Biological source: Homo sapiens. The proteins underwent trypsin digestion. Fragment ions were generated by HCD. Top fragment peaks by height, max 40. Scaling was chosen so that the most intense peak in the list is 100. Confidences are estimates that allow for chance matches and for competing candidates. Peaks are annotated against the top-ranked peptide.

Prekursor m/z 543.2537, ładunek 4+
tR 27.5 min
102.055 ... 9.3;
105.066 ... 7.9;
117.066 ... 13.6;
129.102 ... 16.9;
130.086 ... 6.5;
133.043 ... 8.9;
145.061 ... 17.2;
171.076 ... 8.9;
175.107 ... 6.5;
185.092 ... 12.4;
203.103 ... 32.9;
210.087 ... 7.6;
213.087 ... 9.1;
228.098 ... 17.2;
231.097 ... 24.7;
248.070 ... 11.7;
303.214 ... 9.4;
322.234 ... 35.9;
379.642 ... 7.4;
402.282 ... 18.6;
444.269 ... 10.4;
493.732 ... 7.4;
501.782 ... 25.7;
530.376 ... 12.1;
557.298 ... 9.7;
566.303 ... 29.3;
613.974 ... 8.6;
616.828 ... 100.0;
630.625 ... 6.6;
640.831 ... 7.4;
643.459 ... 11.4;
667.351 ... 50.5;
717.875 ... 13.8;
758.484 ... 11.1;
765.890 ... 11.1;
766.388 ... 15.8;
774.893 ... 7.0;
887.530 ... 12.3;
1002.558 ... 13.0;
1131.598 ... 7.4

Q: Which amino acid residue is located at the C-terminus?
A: Lysine, written K.

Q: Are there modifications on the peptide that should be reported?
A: Yep: carbamidomethylation on C6.

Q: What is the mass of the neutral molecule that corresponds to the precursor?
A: (m/z − 1.00728) × 4 = 2168.986 Da.

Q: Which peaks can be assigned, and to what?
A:
  303.214 y(2) +RK
  402.282 y(3) +V
  530.376 y(4) +K
  643.459 y(5) +L
  322.234 y(5)²⁺
  758.484 y(6) +D
  887.530 y(7) +E
  444.269 y(7)²⁺
  1002.558 y(8) +D
  501.782 y(8)²⁺
  1131.598 y(9) +E
  566.303 y(9)²⁺
  616.828 y(10)²⁺ +T
  667.351 y(11)²⁺ +T
  717.875 y(12)²⁺ +T
  774.893 y(13)²⁺ +N
  145.061 b(2) +GS
  129.102 y(1)-H2O
  130.086 y(1)-NH3
  557.298 y(9)-H2O²⁺
  765.890 y(13)-H2O²⁺
  766.388 y(13)-NH3²⁺
  228.098 b(3)-H2O
  117.066 a(2)
  175.107 int TT-CO
  185.092 int TT-H2O
  203.103 int TT
  213.087 int TE-H2O
  231.097 int TE
  248.070 int SC[Carbamidomethyl]
  102.055 imm E
  133.043 imm C(cam)

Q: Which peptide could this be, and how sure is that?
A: GSTESC[Carbamidomethyl]NTTTEDEDLKVRK
Conf.: very high

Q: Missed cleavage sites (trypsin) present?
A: After K16 and R18; 2 in total.

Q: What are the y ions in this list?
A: y2, y3, y4, y5, y6, y7, y8, y9, y10, y11, y12 and y13.

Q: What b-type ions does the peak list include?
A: b2.

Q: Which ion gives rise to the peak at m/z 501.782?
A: Identity of m/z 501.782: y(8)²⁺ - the last 8 residues (DEDLKVRK), charge 2+.